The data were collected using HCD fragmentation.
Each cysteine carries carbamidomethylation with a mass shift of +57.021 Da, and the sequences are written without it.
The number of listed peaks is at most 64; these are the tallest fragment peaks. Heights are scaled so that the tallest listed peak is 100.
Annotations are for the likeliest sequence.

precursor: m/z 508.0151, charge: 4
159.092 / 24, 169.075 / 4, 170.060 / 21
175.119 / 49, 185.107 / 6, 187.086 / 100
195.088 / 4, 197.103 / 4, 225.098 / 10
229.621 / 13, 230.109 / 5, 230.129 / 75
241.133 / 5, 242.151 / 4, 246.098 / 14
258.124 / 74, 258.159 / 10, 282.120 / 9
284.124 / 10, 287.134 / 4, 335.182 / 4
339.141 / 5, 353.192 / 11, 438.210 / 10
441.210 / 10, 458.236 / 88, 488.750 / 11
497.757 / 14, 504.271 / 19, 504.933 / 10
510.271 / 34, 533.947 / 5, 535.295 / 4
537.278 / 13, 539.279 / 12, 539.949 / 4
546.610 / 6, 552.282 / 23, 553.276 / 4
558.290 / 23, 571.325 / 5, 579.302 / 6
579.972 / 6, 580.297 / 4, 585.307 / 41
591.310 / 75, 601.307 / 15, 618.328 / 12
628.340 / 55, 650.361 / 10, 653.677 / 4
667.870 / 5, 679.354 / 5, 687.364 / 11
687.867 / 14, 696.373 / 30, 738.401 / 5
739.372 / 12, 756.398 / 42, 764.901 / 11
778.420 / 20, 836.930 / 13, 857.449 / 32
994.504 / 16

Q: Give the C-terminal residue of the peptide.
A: Arginine, i.e. R.

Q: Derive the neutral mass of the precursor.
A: Neutral mass = 4 × (m/z − 1.00728) = 2028.031 Da.

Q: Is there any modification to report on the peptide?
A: The answer is no.

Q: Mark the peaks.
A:
175.119,y1
458.236,y4
229.621,y4(2+)
571.325,y5
628.340,y6
756.398,y7
857.449,y8
994.504,y9
497.757,y9(2+)
618.328,y11(2+)
696.373,y13(2+)
764.901,y14(2+)
510.271,y14(3+)
539.279,y15(3+)
836.930,y16(2+)
558.290,y16(3+)
591.310,y17(3+)
258.124,b2
441.210,y4-NH3
739.372,y7-NH3
488.750,y9-H2O(2+)
553.276,y10-NH3(2+)
687.364,y13-H2O(2+)
687.867,y13-NH3(2+)
230.129,a2
195.088,int. HG
197.103,int. SH-CO
225.098,int. SH
242.151,int. LQ
282.120,int. GSH
284.124,int. PAD
287.134,int. TQG
339.141,int. GSHG
159.092,imm(W)

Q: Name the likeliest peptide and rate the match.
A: AWVGSHGVLQHTQGLPADR
Conf.: firm
Competing matches: none

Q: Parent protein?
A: Thyroid receptor-interacting protein 6 (TRIP6, Q15654), residues 67 to 85.

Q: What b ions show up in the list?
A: b2.

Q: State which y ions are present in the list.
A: y1, y4, y5, y6, y7, y8, y9, y11, y13, y14, y15, y16 and y17.

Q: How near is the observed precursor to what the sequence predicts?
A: Calc. m/z 508.0145, error +1.2 ppm.